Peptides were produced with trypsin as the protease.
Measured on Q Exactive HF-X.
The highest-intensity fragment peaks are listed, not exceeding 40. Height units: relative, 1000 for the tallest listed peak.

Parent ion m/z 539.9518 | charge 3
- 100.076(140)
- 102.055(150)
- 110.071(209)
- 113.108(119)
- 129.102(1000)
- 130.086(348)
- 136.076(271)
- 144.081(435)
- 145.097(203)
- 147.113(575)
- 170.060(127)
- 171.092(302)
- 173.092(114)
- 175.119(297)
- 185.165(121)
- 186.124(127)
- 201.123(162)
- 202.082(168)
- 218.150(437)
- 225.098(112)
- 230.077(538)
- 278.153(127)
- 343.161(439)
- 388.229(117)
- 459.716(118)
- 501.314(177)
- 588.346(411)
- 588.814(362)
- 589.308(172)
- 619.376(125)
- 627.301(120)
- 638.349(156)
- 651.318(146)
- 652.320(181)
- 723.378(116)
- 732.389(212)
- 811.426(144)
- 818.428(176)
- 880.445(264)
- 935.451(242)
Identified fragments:
- 147.113: y1 +K
- 218.150: y2 +A
- 732.389: y7
- 588.814: y11++
- 638.349: y12++ +V
- 230.077: b2 +ND
- 343.161: b3 +L
- 129.102: y1-H2O
- 130.086: y1-NH3
- 201.123: y2-NH3
- 202.082: a2
Top candidate: NDLVSATK(+57.02)TQVADAK
Conf.: 35%
Close rivals: something else (confidence 65%)